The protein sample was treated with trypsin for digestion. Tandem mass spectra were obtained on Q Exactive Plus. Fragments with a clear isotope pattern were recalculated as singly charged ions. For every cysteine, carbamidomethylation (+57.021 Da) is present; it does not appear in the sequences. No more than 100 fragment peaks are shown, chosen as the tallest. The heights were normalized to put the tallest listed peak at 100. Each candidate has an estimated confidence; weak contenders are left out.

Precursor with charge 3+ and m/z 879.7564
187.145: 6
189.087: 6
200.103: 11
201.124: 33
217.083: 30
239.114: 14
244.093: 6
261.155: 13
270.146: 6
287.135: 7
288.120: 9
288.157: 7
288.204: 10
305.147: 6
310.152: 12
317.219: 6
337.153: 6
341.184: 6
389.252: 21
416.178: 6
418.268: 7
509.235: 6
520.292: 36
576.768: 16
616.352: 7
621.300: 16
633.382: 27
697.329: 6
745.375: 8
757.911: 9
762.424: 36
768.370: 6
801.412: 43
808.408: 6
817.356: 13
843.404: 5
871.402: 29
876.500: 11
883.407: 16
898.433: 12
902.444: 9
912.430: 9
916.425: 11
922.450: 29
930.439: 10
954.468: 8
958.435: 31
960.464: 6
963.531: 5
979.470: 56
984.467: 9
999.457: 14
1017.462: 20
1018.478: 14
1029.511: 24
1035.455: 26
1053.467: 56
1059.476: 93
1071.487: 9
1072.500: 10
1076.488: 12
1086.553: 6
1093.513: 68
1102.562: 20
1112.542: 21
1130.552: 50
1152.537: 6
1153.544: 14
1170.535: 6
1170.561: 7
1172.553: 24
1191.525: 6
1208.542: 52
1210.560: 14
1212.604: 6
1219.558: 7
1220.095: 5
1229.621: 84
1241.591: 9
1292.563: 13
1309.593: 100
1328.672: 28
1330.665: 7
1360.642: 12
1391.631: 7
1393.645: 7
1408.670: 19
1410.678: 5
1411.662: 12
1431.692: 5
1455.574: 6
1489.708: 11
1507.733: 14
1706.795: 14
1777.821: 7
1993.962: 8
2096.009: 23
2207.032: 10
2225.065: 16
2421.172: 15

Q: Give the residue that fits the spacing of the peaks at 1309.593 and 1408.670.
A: Delta = 99.077; match: valine (V) (residue mass 99.068).

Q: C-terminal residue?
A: Residue: arginine (R).

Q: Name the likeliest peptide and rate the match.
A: SLSAQYEHTIVVTDNGCEIMTLR (99%)

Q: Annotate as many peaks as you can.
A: y11 = 1309.593; b11 = 1229.621; y9 = 1093.513; y8 = 979.470; y10 = 1208.542; b10 = 1130.552; y4 = 520.292; y6 = 762.424; b2 = 201.124; int. TD = 217.083; y7 = 922.450; b12 = 1328.672; y5 = 633.382; b10-H2O = 1112.542; y3 = 389.252; b9 = 1017.462; a10 = 1102.562; y12 = 1408.670; y21-NH3²⁺ = 1210.560; y13 = 1507.733; b9-H2O = 999.457; int. HT = 239.114; y11-NH3 = 1292.563; y9-NH3 = 1076.488; b8 = 916.425; y13-H2O = 1489.708; int. AQ = 200.103; y2 = 288.204; y13-H2O²⁺ = 745.375; y12-NH3 = 1391.631; int. SAQ = 287.135; b3 = 288.157; y5-NH3 = 616.352; y10-NH3 = 1191.525; b9²⁺ = 509.235; int. TD-CO = 189.087; b4-H2O = 341.184; b3-H2O = 270.146; b11-NH3 = 1212.604

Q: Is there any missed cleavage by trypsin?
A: None.

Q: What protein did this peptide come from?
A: Methionine aminopeptidase (map, A0A7H8U8Z3), residues 229 to 251.

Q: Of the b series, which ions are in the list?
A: b2, b3, b8, b9, b10, b11 and b12.

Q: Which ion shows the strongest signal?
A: m/z 1309.593 represents y11, namely the last 11 residues (TDNGCEIMTLR), charge 1+.